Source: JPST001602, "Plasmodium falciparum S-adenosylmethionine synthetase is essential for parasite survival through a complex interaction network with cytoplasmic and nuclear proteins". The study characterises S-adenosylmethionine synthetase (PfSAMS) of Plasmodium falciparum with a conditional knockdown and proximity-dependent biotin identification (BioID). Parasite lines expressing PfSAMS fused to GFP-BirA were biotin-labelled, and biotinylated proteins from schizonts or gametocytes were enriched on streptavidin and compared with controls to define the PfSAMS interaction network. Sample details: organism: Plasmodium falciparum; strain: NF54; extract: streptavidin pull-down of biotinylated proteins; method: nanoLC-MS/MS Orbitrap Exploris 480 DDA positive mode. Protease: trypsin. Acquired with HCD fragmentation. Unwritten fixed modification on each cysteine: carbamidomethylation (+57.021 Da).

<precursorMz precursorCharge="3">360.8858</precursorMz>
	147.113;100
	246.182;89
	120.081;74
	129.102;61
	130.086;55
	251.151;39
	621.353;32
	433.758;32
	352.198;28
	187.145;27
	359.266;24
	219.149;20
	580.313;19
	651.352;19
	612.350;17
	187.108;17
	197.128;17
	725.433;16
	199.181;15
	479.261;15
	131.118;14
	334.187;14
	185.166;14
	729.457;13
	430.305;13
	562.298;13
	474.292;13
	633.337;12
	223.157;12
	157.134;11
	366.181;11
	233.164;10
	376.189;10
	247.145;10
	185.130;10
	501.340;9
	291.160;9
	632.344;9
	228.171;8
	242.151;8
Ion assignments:
147.113: y1
246.182: y2
359.266: y3
430.305: y4
501.340: y5
729.457: y7
433.758: y8^2
352.198: b3
580.313: b5
651.352: b6
129.102: y1-H2O
130.086: y1-NH3
228.171: y2-H2O
197.128: b2-H2O
334.187: b3-H2O
562.298: b5-H2O
633.337: b6-H2O
187.145: a2
157.134: internal-AI-CO
185.130: internal-AI
223.157: internal-LH-CO
251.151: internal-LH
479.261: internal-LHID
Ranking: {"TLHIDAAIVK": 0.99}
Modified residues: none; Molecular formula: C49H85N13O14; Calculated mass: 1079.6339 Da; Precursor mass error: +1.5 ppm; Bond coverage: 7 of 9